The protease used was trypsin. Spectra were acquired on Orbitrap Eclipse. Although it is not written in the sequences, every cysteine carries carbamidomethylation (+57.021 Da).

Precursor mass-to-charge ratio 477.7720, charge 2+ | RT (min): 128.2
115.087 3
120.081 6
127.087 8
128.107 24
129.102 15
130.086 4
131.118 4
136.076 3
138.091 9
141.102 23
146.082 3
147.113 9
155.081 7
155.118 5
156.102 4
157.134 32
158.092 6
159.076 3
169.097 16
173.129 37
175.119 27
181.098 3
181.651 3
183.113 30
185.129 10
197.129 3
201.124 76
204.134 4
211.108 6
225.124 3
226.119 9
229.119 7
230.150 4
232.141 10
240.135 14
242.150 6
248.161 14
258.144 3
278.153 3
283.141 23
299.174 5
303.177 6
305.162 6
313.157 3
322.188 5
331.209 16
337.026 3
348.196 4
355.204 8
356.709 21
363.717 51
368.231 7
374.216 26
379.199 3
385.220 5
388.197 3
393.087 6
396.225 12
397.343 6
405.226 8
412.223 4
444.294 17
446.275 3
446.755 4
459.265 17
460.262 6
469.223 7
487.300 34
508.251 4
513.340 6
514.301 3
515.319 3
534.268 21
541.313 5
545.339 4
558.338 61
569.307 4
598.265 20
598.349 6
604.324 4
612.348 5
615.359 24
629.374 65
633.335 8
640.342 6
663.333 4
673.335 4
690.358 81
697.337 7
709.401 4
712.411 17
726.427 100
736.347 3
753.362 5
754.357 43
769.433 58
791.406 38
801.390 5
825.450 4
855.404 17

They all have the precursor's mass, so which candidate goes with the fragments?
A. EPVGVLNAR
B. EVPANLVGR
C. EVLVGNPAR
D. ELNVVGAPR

Answer: B

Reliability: very strong
Explained peaks:
y1	175.12
y2	232.14
y3	331.21
y4	444.29
y5	558.34
y6	629.37
y7	726.43
y7(2+)	363.72
b2	229.12
y1-17	158.09
y5-17	541.31
y6-17	612.35
y7-17	709.40
y7-17(2+)	355.20
b2-18	211.11
b4-18	379.20
a2	201.12
internal PAN	283.14
internal ANL	299.17
internal PANL	396.23
Probably mixed in: ALGPQLAQR, charge 2, m/z 477.28; its peaks: b2 185.13, b3 242.15, y2 303.18, y3 374.22, y4 487.30, y5 615.36, y6 712.41, y7 769.43